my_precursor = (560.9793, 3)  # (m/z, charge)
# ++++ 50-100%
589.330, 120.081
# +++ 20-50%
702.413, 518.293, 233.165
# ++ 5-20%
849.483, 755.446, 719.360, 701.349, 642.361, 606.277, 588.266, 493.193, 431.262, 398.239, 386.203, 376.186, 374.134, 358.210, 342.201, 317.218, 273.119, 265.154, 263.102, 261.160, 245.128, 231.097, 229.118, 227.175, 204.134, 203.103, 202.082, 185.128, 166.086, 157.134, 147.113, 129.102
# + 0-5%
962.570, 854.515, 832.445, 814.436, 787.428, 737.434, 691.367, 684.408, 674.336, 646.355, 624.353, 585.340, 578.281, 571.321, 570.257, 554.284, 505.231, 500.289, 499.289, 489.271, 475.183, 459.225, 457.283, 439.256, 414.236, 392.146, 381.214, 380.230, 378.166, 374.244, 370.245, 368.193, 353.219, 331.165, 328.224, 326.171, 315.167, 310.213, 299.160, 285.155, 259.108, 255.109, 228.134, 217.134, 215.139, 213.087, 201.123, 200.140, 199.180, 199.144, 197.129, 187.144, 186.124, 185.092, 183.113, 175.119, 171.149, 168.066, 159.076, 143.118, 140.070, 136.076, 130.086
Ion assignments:
147.113  y1
204.134  y2
317.218  y3
431.262  y4
518.293  y5
589.330  y6
702.413  y7
849.483  y8
962.570  y9
231.097  b2
378.166  b3
493.193  b4
606.277  b5
719.360  b6
832.445  b7
129.102  y1-H2O
130.086  y1-NH3
186.124  y2-H2O
414.236  y4-NH3
571.321  y6-H2O
684.408  y7-H2O
213.087  b2-H2O
475.183  b4-H2O
588.266  b5-H2O
701.349  b6-H2O
814.436  b7-H2O
203.103  a2
578.281  a5
691.367  a6
157.134  internal-LA-CO
159.076  internal-AS
185.128  internal-LA
199.180  internal-LL-CO
200.140  internal-NL-CO
201.123  internal-DL-CO
202.082  internal-SN
227.175  internal-LL
228.134  internal-NL
229.118  internal-DL
233.165  internal-LF-CO
255.109  internal-ASN-H2O
261.160  internal-LF
263.102  internal-FD
273.119  internal-ASN
285.155  internal-NLG
315.167  internal-SNL
342.201  internal-DLL
374.134  internal-EFD-H2O
374.244  internal-LLF
376.186  internal-FDL
386.203  internal-LASN
392.146  internal-EFD
489.271  internal-FDLL
505.231  internal-EFDL
120.081  imm. F
Suggested sequence: TEFDLLLFLASNLGK
Probability correct: 99%
Elemental formula: C79H125N17O23
Calculated monoisotopic mass: 1679.9134 Da
Precursor mass error: +1.6 ppm
Explained intensity: 77%
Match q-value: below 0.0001
Protein: Transcriptional regulator, response regulator (VSAL_II0650, B6ERS0)
Residues: 136-150
Taxon: Aliivibrio salmonicida
Measured neutral mass: 1679.916 Da

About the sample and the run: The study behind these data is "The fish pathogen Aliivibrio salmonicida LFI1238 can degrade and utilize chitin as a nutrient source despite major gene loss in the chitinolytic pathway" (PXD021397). In terms of species, the sample is from Aliivibrio salmonicida LFI1238. Sample conditions: strain: LFI1238; medium: minimal medium with 1% beta-chitin as sole carbon source; time: mid-exponential phase. Digested with trypsin. Acquired on Q Exactive with HCD.